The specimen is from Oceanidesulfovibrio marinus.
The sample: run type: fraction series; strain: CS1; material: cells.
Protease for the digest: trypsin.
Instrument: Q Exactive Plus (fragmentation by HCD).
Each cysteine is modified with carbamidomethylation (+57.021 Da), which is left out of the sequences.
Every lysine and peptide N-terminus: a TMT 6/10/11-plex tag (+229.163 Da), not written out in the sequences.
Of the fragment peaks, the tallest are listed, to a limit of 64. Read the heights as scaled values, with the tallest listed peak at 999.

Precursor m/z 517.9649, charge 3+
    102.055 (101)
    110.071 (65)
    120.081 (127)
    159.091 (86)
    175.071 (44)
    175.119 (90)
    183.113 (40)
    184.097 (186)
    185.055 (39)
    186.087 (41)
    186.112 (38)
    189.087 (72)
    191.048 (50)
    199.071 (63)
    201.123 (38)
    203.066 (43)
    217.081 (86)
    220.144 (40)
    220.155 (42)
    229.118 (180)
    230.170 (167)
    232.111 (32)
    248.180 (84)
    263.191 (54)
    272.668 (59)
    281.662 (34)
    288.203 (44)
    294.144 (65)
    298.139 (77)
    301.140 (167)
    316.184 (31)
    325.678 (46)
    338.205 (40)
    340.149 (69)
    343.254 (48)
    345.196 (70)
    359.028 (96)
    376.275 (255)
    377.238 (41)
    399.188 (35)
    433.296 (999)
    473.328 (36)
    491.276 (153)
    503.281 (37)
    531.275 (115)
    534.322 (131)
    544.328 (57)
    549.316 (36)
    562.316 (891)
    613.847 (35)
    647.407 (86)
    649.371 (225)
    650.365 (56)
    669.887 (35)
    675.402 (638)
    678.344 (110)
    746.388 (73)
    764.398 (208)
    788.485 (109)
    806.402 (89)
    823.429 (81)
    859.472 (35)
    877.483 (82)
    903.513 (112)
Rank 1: FNAILDSEGK (high, 99%)
Chemical formula: C64[13C]8H116N14[15N]2O21 | Error: +1.2 ppm | Explained intensity: 70% | Source protein: Probable periplasmic serine endoprotease DegP-like (DQK91_06545, A0A6P1ZJX4) | Observed mass: 1550.873 Da | Residues whose order the peaks leave open: S7-E8
Peak assignments: 102.055 immonium E, 120.081 immonium F, 175.071 int. DS-CO, 185.055 int. DS-H2O, 186.087 int. NA, 189.087 int. SE-CO, 199.071 int. SE-H2O, 201.123 int. LD-CO, 203.066 int. DS, 217.081 int. SE, 229.118 int. LD, 230.170 cleaved tag, 272.668 y3-H2O 2+, 316.184 y4-H2O 2+, 376.275 y1, 377.238 b1, 433.296 y2, 491.276 b2, 534.322 a3, 544.328 y3-H2O, 562.316 b3, 647.407 a4, 649.371 y4, 675.402 b4, 746.388 y5-H2O, 764.398 y5, 788.485 b5, 859.472 y6-H2O, 877.483 y6, 903.513 b6